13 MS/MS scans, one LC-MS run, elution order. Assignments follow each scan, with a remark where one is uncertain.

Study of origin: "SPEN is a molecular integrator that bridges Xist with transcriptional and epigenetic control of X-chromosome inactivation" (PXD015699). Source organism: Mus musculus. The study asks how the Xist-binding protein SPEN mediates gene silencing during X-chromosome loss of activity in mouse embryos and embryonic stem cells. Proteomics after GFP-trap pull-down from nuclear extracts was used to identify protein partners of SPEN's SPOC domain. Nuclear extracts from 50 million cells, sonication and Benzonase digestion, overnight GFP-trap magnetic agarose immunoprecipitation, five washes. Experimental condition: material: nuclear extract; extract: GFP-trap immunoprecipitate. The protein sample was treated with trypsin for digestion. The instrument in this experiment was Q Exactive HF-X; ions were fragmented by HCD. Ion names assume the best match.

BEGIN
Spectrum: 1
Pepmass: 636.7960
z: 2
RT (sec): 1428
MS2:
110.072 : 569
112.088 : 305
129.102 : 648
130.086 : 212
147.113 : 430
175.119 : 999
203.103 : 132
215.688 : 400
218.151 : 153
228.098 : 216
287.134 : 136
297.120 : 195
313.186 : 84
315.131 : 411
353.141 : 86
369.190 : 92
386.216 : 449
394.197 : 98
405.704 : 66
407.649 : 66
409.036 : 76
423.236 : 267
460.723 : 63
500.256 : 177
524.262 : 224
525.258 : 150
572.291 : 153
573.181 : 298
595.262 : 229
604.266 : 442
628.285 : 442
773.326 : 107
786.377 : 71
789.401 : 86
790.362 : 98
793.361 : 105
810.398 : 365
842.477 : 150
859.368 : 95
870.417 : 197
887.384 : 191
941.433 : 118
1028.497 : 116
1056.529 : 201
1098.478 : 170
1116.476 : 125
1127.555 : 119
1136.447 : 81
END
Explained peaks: 175.119 -> y1 +R, 386.216 -> y4 +PGG, 500.256 -> y5 +N, 228.098 -> b2 +[Acetyl]-AN, 315.131 -> b3 +S, 887.384 -> b8, 1098.478 -> b11 +PGG, 369.190 -> y4-NH3, 810.398 -> y8-NH3, 405.704 -> y8-NH3++, 941.433 -> y9-NH3, 297.120 -> b3-H2O, 287.134 -> a3, 628.285 -> precursor-NH3++, 112.088 -> R-NH3 immonium
Candidates: {"[Acetyl]-ANSMNGRNPGGR": "fairly confident, 90%"}
Elemental formula: C48H81N21O18S
Calculated monoisotopic mass: 1271.5789 Da
Explained intensity: 41%
Order not shown by the fragments: A1-N2, M4-R7, P9-G11

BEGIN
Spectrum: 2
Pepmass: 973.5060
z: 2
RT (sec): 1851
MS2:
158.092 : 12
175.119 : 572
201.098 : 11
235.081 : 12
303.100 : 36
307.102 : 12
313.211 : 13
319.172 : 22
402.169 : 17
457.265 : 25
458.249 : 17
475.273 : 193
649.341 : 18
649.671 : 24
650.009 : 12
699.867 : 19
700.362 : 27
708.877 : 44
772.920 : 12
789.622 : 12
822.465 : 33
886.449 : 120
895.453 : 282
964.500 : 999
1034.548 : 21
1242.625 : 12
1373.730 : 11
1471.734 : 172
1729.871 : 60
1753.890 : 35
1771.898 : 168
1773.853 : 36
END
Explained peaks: 175.119 -> y1 +R, 475.273 -> y4 +SGR, 708.877 -> y13++, 772.920 -> y14++ +K, 822.465 -> y15++ +V, 303.100 -> b2 +[Acetyl]-ME, 402.169 -> b3 +V, 1034.548 -> b9, 1471.734 -> b13, 1771.898 -> b16 +SGR, 886.449 -> b16++, 158.092 -> y1-NH3, 313.211 -> y2-H2O, 457.265 -> y4-H2O, 458.249 -> y4-NH3, 699.867 -> y13-H2O++, 700.362 -> y13-NH3++, 1242.625 -> b11-NH3, 1753.890 -> b16-H2O, 964.500 -> precursor-H2O++
Candidates: {"[Acetyl]-MEVKPPPGRPQPDSGRR": "fairly confident, 90%"}
Elemental formula: C82H136N28O25S
Calculated monoisotopic mass: 1944.9952 Da
Explained intensity: 83%
Order not shown by the fragments: M1-E2, P5-R9, P10-D13, S14-R16

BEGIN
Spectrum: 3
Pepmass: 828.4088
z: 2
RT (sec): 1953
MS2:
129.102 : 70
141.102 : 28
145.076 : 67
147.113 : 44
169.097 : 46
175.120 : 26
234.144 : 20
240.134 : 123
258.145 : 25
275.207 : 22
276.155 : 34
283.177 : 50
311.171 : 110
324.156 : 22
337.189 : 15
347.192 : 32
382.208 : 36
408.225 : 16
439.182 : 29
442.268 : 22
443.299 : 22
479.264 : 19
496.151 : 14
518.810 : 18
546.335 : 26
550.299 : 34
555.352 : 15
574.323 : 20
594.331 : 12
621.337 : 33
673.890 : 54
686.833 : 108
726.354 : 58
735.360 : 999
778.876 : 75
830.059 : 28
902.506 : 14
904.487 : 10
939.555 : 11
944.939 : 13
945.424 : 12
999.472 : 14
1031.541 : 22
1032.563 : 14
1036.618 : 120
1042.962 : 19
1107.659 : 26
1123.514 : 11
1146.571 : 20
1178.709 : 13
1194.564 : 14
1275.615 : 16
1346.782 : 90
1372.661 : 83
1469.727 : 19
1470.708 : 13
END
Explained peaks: 147.113 -> y1 +K, 276.155 -> y2 +E, 347.192 -> y3 +A, 574.323 -> y5 +NL, 902.506 -> y8 +EAK, 1031.541 -> y9 +E, 1146.571 -> y10 +D, 1275.615 -> y11 +E, 1372.661 -> y12 +P, 686.833 -> y12++, 1469.727 -> y13 +P, 735.360 -> y13++, 778.876 -> y14++ +S, 129.102 -> y1-H2O, 258.145 -> y2-H2O, 442.268 -> y4-H2O, 726.354 -> y13-H2O++, 169.097 -> b2-H2O, 324.156 -> int PPE, 439.182 -> int PPED
Candidates: {"VSPPEDEEAKNLAEK": "confident, 99%"}
Elemental formula: C70H114N18O28
Calculated monoisotopic mass: 1654.8050 Da
Explained intensity: 60%
Order not shown by the fragments: E8-K10, N11-L12

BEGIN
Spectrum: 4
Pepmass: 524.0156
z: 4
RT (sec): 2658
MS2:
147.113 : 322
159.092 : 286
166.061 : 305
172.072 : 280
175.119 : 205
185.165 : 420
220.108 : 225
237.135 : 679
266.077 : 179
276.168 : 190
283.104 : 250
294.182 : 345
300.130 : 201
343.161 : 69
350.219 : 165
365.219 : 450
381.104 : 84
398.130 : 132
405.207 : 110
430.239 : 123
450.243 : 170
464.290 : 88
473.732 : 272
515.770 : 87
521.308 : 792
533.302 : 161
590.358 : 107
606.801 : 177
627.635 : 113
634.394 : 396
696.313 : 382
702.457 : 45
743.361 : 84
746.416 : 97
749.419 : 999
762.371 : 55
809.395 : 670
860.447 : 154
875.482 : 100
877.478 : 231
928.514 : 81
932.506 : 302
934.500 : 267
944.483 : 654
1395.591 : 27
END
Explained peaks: 175.119 -> y1 +R, 276.168 -> y2 +T, 405.207 -> y3 +E, 533.302 -> y4 +K, 746.416 -> y6 +NV, 762.371 -> y12++, 627.635 -> y15+++ +LDE, 875.482 -> y7-H2O, 185.165 -> a2
Candidates: {"VILDEKEEDEFNVKETR": "fairly confident, 90%"}
Elemental formula: C90H145N23O34
Calculated monoisotopic mass: 2092.0324 Da
Explained intensity: 13%
Order not shown by the fragments: V1-I2, L3-E5, K6-F11, N12-V13
Probable co-eluting peptide: NGQDLGVAFK (2+, m/z 524.77): 147.113 -> y1, 172.072 -> b2, 294.182 -> y2, 300.130 -> b3, 365.219 -> y3, 464.290 -> y4, 521.308 -> y5, 634.394 -> y6, 749.419 -> y7, 877.478 -> y8, 934.500 -> y9

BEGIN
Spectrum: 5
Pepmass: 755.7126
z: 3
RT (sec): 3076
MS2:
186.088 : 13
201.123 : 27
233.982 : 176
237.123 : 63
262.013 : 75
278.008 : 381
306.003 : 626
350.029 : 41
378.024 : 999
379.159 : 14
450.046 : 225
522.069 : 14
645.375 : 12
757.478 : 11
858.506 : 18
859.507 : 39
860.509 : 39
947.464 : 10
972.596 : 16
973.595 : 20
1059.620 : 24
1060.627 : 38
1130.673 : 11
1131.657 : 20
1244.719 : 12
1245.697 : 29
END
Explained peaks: 947.464 -> y9, 201.123 -> a2
Candidates: {"DISLHSVLHSQTGPVNQMSSK": "tentative, 60%"}

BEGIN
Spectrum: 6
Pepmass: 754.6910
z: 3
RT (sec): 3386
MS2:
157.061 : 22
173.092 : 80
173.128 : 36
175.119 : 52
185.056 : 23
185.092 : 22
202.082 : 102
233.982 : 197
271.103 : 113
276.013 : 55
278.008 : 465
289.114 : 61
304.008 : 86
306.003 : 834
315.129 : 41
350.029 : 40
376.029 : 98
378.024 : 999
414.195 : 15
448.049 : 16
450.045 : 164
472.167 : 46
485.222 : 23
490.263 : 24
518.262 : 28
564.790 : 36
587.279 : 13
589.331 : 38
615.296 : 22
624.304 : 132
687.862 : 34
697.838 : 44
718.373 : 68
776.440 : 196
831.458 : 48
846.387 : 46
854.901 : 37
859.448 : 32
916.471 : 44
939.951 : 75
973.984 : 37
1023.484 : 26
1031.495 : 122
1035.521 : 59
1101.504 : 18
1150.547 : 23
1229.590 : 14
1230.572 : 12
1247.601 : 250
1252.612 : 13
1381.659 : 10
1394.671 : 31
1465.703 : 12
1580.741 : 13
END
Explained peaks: 175.119 -> y1 +R, 490.263 -> y4 +EVS, 589.331 -> y5 +V, 718.373 -> y6 +E, 831.458 -> y7 +I, 687.862 -> y11++, 859.448 -> y14++ +ETL, 916.471 -> y15++ +N, 973.984 -> y16++ +D, 1031.495 -> y17++ +D, 173.092 -> a2
Candidates: {"AEDDNETLRQQMIEVEVSR": "fairly confident, 90%"}
Elemental formula: C91H152N28O37S
Calculated monoisotopic mass: 2261.0594 Da
Explained intensity: 11%
Order not shown by the fragments: A1-E2, E6-L8, R9-M12, E16-S18

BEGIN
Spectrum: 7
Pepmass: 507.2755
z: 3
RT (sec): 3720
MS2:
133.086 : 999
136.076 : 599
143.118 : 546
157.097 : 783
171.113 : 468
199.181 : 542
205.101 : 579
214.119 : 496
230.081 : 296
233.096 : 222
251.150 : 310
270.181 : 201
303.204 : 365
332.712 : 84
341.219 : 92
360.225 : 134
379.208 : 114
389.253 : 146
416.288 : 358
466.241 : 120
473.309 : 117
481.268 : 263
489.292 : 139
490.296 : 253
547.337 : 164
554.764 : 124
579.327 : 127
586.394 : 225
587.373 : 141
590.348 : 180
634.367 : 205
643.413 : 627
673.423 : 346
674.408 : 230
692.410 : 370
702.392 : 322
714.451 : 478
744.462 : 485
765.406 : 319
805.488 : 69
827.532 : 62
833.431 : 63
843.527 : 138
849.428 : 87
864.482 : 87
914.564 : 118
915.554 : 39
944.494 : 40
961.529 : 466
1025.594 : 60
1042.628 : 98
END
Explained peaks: 547.337 -> y4, 634.367 -> y5 +S, 765.406 -> y6 +M, 864.482 -> y7 +V, 961.529 -> y8 +P, 481.268 -> y8++, 233.096 -> b2 +TM, 944.494 -> y8-NH3, 205.101 -> a2
Candidates: {"TMVNLPVMSPFRK": "confident, 99%"}
Elemental formula: C68H114N18O17S2
Calculated monoisotopic mass: 1518.8051 Da
Explained intensity: 17%
Order not shown by the fragments: T1-M2, V3-L5, P10-K13
Probable co-eluting peptide: LLIHQSLAGGIIGVK (3+, m/z 506.98): 303.204 -> y3, 416.288 -> y4, 586.394 -> y6, 643.413 -> y7, 692.410 -> b6, 714.451 -> y8, 805.488 -> b7, 827.532 -> y9, 914.564 -> y10, 1042.628 -> y11

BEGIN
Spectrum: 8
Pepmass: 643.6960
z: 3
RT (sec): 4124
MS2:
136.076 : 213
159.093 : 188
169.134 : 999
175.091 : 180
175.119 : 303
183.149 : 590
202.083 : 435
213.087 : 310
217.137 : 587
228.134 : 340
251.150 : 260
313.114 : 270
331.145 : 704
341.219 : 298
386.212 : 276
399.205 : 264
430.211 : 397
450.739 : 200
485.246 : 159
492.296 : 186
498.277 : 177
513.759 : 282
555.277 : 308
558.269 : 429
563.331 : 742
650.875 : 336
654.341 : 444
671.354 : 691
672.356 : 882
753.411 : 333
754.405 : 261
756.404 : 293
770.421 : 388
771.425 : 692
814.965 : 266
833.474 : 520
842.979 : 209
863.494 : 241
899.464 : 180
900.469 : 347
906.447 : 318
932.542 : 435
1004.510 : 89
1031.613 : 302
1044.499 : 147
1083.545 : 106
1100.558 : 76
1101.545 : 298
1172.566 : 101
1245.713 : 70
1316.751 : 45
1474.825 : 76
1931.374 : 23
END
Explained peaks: 833.474 -> y8, 932.542 -> y9 +V, 1031.613 -> y10 +V, 1245.713 -> y12 +DV, 1316.751 -> y13 +A, 1474.825 -> y15 +GT, 842.979 -> y17++ +PL, 217.137 -> a2
Candidates: {"LMPLGTADVVVSDVKLSGK": "fairly confident, 90%"}
Elemental formula: C85H149N21O27S
Calculated monoisotopic mass: 1928.0652 Da
Explained intensity: 13%
Order not shown by the fragments: L1-M2, P3-L4, G5-T6, D8-V9, S12-K19

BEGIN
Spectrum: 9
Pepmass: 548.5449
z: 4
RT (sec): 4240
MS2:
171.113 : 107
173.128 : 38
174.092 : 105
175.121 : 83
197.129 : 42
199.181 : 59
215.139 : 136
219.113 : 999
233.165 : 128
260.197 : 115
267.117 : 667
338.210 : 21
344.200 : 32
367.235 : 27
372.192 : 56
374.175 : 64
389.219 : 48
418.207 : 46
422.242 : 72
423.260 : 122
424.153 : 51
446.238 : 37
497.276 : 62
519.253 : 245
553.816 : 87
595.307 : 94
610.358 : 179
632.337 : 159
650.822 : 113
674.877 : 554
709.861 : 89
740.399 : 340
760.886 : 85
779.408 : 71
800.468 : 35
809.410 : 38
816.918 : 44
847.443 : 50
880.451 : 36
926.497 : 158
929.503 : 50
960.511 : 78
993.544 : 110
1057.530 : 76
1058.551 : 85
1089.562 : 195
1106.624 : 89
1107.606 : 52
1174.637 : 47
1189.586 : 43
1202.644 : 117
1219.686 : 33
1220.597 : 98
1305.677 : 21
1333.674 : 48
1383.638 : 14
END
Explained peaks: 422.242 -> y3 +FQK, 344.200 -> y5++ +HK, 800.468 -> y6 +L, 929.503 -> y7 +E, 1058.551 -> y8 +E, 1189.586 -> y9 +M, 595.307 -> y9++, 709.861 -> y11++ +TQ, 816.918 -> y13++ +LT, 171.113 -> b2 +GL, 446.238 -> b4 +QF, 650.822 -> y10-NH3++
Candidates: {"GLQFLLTTQMEELHKFQK": "fairly confident, 90%"}
Elemental formula: C100H159N25O28S
Calculated monoisotopic mass: 2190.1507 Da
Explained intensity: 12%
Order not shown by the fragments: G1-L2, Q3-F4, L6-T7, T8-Q9, H14-K15, F16-K18

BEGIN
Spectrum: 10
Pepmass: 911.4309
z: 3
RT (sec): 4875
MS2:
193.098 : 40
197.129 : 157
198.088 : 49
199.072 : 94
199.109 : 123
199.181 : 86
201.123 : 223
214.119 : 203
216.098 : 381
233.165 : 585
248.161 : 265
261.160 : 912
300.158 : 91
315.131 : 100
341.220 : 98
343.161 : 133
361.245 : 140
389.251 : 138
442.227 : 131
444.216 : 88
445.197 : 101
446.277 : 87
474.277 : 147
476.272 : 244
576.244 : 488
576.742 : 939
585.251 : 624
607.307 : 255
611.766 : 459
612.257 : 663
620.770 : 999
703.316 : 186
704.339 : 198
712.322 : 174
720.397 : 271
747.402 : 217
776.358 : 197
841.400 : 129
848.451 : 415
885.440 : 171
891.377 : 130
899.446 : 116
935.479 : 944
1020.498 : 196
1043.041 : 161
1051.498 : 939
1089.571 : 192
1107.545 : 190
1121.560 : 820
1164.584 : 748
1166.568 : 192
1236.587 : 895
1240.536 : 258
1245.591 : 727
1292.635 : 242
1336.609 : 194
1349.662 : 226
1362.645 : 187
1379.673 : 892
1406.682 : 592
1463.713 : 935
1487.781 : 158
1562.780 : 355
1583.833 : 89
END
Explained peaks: 248.161 -> y2 +TK, 361.245 -> y3 +I, 476.272 -> y4 +D, 607.307 -> y5 +M, 720.397 -> y6 +L, 1051.498 -> y9 +DSE, 1164.584 -> y10 +L, 1292.635 -> y11 +Q, 1379.673 -> y12 +S, 585.251 -> b10++, 1240.536 -> b11 +A, 620.770 -> b11++, 841.400 -> b15++, 1362.645 -> y12-NH3, 576.244 -> b10-H2O++, 576.742 -> b10-NH3++, 611.766 -> b11-H2O++, 612.257 -> b11-NH3++, 712.322 -> b13-NH3++, 198.088 -> int SQ-H2O, 201.123 -> int IS, 216.098 -> int SQ, 300.158 -> int DAI, 315.131 -> int QDA, 343.161 -> int VQD
Candidates: {"QYSHHSSVQDAISQLDSELMDITK": "fairly confident, 90%"}
Elemental formula: C115H182N32O43S
Calculated monoisotopic mass: 2731.2759 Da
Explained intensity: 46%
Order not shown by the fragments: Q1-D10, D16-E18, T23-K24
Probable co-eluting peptide: LFVGGLDWSTTQETLR (2+, m/z 911.97): 261.160 -> b2, 389.251 -> y3, 747.402 -> y6, 848.451 -> y7, 935.479 -> y8, 1121.560 -> y9, 1236.587 -> y10, 1349.662 -> y11, 1463.713 -> y13, 1562.780 -> y14

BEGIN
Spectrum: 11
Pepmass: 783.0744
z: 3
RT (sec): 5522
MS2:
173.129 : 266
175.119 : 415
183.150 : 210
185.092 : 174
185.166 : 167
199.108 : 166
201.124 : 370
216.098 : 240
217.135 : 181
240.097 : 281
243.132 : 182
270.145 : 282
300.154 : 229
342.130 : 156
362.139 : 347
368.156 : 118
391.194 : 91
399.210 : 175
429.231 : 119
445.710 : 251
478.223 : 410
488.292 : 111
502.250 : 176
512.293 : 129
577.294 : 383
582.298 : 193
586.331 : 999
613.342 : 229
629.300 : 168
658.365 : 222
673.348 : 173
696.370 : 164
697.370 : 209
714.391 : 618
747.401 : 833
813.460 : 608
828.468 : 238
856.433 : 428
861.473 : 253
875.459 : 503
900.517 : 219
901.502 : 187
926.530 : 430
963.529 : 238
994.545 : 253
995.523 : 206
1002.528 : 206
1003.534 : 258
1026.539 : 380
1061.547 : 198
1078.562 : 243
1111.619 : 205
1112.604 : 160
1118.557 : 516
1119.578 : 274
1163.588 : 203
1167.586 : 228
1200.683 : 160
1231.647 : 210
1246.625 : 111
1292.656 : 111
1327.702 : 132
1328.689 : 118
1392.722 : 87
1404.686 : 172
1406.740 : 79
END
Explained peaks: 175.119 -> y1 +R, 391.194 -> y3 +SE, 478.223 -> y4 +S, 577.294 -> y5 +V, 747.401 -> y7 +GL, 875.459 -> y8 +Q, 1061.547 -> y9 +W, 1118.557 -> y10 +G, 1246.625 -> y11 +Q, 1404.686 -> y13 +GT, 673.348 -> y6-NH3, 429.231 -> y8-H2O++
Candidates: {"SVPSIFAAAVGTQGWQGLVSSER": "fairly confident, 90%"}
Elemental formula: C104H163N29O33
Calculated monoisotopic mass: 2346.1968 Da
Explained intensity: 23%
Order not shown by the fragments: S1-V10, G11-T12, G17-L18, S21-E22

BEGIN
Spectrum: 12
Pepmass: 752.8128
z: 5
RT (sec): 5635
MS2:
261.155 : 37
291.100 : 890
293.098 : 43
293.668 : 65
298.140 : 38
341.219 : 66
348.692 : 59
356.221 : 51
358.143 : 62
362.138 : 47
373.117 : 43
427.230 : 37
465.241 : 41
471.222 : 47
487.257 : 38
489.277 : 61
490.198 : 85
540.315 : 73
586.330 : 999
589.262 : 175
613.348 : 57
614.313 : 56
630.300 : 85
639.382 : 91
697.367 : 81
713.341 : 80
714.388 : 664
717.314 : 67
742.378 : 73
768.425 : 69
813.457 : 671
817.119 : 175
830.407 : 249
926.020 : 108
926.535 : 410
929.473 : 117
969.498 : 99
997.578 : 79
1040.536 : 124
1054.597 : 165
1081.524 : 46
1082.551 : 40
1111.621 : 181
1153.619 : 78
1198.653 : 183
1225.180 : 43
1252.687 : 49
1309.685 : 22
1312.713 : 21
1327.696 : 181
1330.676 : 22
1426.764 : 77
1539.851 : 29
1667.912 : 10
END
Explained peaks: 261.155 -> y2 +NK, 742.378 -> y6, 1312.713 -> y12, 926.020 -> y18++, 1225.180 -> y23++, 817.119 -> y23+++, 356.221 -> b3 +IEI, 487.257 -> b4 +M, 713.341 -> b6 +PE, 1081.524 -> b10-H2O
Candidates: {"IEIMPELADSLVPMEIKPGISLATVSAVLHTKDNK": "tentative, 60%"}

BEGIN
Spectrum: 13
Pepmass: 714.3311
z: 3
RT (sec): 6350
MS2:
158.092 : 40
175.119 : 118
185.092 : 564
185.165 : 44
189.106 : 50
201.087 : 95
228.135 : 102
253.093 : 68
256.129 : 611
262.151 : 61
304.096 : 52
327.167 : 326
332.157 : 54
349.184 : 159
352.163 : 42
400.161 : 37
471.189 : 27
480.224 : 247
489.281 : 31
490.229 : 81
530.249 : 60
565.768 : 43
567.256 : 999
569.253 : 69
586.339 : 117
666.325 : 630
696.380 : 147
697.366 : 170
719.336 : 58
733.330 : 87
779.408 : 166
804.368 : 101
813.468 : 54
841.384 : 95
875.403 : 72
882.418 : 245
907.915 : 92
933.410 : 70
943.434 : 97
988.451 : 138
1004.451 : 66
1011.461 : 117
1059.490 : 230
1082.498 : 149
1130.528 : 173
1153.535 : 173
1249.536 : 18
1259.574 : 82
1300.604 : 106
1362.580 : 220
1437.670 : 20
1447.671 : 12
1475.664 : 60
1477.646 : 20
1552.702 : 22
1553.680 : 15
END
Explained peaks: 175.119 -> y1 +R, 262.151 -> y2 +S, 349.184 -> y3 +S, 480.224 -> y4 +M, 567.256 -> y5 +S, 666.325 -> y6 +V, 779.408 -> y7 +L, 882.418 -> y8 +C, 1011.461 -> y9 +E, 1082.498 -> y10 +A, 1153.535 -> y11 +A, 1300.604 -> y12 +F, 1437.670 -> y13 +H, 719.336 -> y13++, 1552.702 -> y14 +D, 907.915 -> y16++ +YV, 943.434 -> y17++ +A, 185.092 -> b2 +[Acetyl]-AA, 256.129 -> b3 +A, 327.167 -> b4 +A, 490.229 -> b5 +Y, 841.384 -> b8 +VDH, 988.451 -> b9 +F, 1059.490 -> b10 +A, 530.249 -> b10++, 1130.528 -> b11 +A, 565.768 -> b11++, 1259.574 -> b12 +E, 1362.580 -> b13 +C, 1475.664 -> b14 +L, 158.092 -> y1-NH3, 332.157 -> y3-NH3, 228.135 -> a3, 1447.671 -> a14, 201.087 -> int AE, 253.093 -> int DH, 304.096 -> int AEC, 352.163 -> int VDH, 400.161 -> int DHF
Candidates: {"[Acetyl]-AAAAYVDHFAAECLVSMSSR": "confident, 99%"}
Elemental formula: C92H141N25O30S2
Calculated monoisotopic mass: 2139.9718 Da
Explained intensity: 85%
Order not shown by the fragments: A1-A2